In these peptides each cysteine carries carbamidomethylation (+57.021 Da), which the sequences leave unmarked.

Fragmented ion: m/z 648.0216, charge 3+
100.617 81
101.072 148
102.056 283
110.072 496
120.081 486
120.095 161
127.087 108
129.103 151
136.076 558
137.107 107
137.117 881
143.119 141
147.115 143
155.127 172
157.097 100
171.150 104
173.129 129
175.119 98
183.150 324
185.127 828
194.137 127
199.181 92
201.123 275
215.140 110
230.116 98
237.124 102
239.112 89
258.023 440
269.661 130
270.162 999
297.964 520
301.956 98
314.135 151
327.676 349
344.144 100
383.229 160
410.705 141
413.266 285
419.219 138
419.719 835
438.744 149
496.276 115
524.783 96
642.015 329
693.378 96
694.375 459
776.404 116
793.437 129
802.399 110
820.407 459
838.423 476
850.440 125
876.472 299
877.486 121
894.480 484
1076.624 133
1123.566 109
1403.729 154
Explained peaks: y(1) +R(+10.01) = 185.127; y(4)++ +STR(+10.01) = 270.162; y(5)++ +D = 327.676; y(7) +PS = 838.423; y(7)++ = 419.719; y(9)++ +PI = 524.783; b(6) = 694.375; b(7) +V = 793.437; b(8) +T = 894.480; b(9)++ +P = 496.276; b(13) = 1403.729; y(7)-H2O = 820.407; y(7)-H2O++ = 410.705; y(15)-H2O++ = 877.486; b(7)-NH3 = 776.404; b(8)-H2O = 876.472; b(8)-H2O++ = 438.744; b(13)-H2O++ = 693.378; a(2) = 143.119; precursor-H2O+++ = 642.015; internal-VT-CO = 173.129; internal-VT = 201.123; internal-EDV = 344.144; immonium E = 102.056
Suggested sequence: IGR(+10.01)IEDVTPIPSDSTR(+10.01)R(+10.01), 0.99
Formula: C62[13C]18H138N14[15N]12O28 | Theoretical neutral mass: 1941.0422 Da | Error: +0.4 ppm | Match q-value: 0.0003 | Protein match: Small ribosomal subunit protein uS11 (RPS14, P62263) | Location: 126-142 | Order not shown by the fragments: I1-D6, P11-S12, S14-R16

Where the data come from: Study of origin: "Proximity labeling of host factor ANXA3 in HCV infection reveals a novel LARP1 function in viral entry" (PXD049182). SILAC-labeled Huh7.5 cells, biotin labeling, streptavidin pull-down of mixed light/heavy lysates, SDS-PAGE and in-gel trypsin digestion; nanoAcquity C18 60 min gradient, Q Exactive DDA top15 HCD. The sample: organism: Homo sapiens; hepatitis C virus; strain: Huh7.5; material: cell lysate streptavidin pull-down; extract: biotinylated proteins, streptavidin enrichment, in-gel trypsin digest. The protease here was trypsin. The mass spectrometer used was Q Exactive, with HCD as the fragmentation method.